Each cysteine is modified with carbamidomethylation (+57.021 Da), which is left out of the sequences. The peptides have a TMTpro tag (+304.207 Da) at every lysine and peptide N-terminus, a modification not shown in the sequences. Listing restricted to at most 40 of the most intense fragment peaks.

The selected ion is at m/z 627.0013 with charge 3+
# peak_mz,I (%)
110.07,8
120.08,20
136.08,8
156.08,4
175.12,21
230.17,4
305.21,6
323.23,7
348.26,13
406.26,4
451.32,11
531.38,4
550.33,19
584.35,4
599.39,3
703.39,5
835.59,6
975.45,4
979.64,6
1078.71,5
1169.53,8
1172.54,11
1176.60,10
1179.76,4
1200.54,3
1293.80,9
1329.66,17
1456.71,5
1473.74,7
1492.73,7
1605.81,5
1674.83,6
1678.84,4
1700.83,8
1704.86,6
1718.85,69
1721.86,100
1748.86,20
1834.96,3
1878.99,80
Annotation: y1 (175.12), y4 (550.33), y10 (1176.60), y13 (1473.74), b1 (406.26), b4 (703.39), b10 (1329.66), b11 (1492.73), b12 (1605.81), y8-NH3 (975.45), y13-NH3 (1456.71), prec (1878.99), Imm-F (120.08), Imm-Y (136.08), tag ion (305.21)
Assignment: TPAEALASFDYIVR + a sodium ion in place of a proton (+21.982 Da) (site open) - possible

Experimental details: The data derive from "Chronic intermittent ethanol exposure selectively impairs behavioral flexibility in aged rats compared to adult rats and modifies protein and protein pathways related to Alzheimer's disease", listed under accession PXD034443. Sample species: Rattus norvegicus. Sample details: material: hippocampus; time: aged (70 weeks old at start); tmt mix: ethanol gavage and water gavage rats; fraction: 6. Protein digestion was performed with trypsin. Acquisition was done on Q Exactive HF.